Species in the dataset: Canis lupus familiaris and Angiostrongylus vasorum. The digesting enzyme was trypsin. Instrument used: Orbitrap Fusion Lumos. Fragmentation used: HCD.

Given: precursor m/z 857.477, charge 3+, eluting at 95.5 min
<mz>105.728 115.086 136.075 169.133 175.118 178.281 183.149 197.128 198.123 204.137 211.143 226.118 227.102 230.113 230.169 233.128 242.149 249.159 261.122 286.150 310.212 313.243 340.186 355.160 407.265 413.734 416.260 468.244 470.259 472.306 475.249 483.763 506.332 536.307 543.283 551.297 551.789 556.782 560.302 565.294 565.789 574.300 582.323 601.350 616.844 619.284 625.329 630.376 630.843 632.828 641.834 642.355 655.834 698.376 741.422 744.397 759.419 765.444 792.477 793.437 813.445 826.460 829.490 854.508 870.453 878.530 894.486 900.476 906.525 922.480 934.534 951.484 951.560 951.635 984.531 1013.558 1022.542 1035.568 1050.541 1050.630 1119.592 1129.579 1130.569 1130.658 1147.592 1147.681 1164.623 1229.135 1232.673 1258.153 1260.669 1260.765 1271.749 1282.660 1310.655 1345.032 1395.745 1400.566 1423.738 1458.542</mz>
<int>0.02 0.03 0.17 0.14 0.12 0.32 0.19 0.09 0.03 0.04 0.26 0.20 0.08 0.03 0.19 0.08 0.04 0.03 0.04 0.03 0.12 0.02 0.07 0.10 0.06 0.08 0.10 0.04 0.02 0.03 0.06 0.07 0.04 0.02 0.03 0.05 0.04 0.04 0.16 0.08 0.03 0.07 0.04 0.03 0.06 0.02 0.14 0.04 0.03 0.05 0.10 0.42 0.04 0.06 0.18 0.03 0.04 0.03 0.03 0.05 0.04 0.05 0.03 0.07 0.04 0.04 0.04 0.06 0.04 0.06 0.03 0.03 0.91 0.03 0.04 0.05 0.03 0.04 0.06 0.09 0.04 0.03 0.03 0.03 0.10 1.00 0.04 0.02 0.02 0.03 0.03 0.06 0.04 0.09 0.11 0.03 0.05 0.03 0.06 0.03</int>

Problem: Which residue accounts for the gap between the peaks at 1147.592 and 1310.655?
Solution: The two peaks differ by 163.063; this matches tyrosine (Y), residue mass 163.063.

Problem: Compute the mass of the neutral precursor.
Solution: It comes to 2569.409 Da, via (m/z − 1.00728) × 3.

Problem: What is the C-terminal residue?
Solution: Arginine, written R.

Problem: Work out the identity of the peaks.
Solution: 175.118 -> y1 +R, 416.260 -> y3 +LQ, 642.355 -> y5 +PE, 741.422 -> y6 +V, 854.508 -> y7 +I, 951.560 -> y8 +P, 1050.630 -> y9 +V, 1147.681 -> y10 +P, 1260.765 -> y11 +I, 261.122 -> b2 +YP, 1147.592 -> b8, 574.300 -> b8(2+), 1310.655 -> b9 +Y, 655.834 -> b9(2+), 1423.738 -> b10 +I, 1013.558 -> b16(2+), 286.150 -> y2-NH3, 625.329 -> y5-NH3, 934.534 -> y8-NH3, 1130.658 -> y10-NH3, 1129.579 -> b8-H2O, 1130.569 -> b8-NH3, 565.294 -> b8-H2O(2+), 565.789 -> b8-NH3(2+), 233.128 -> a2, 1119.592 -> a8, 1282.660 -> a9, 1395.745 -> a10, 169.133 -> int. PV-CO, 183.149 -> int. IP-CO, 197.128 -> int. PV, 198.123 -> int. PQ-CO, 211.143 -> int. IP, 226.118 -> int. PQ, 227.102 -> int. PE, 242.149 -> int. LQ, 310.212 -> int. IPV, 340.186 -> int. PEL, 355.160 -> int. PQE, 407.265 -> int. IPVP, 468.244 -> int. PELQ, 472.306 -> int. NK[TMT6plex], 506.332 -> int. PVPIV, 536.307 -> int. PIVPE, 601.350 -> int. ENK[TMT6plex], 630.376 -> int. NK[TMT6plex]GT, 826.460 -> int. PQENK[TMT6plex], 136.075 -> imm. Y, 230.169 -> whole tag

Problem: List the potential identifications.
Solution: YPQENK[TMT6plex]GTYIPVPIVPELQR
Certainty: almost certain, 99%

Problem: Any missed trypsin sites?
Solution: 1 (after K6).

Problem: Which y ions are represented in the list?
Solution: y1, y3, y5, y6, y7, y8, y9, y10 and y11.

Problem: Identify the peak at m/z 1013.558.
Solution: The peak at m/z 1013.558 is the ion b16(2+), which here means the first 16 residues (YPQENKGTYIPVPIVP), charge 2+.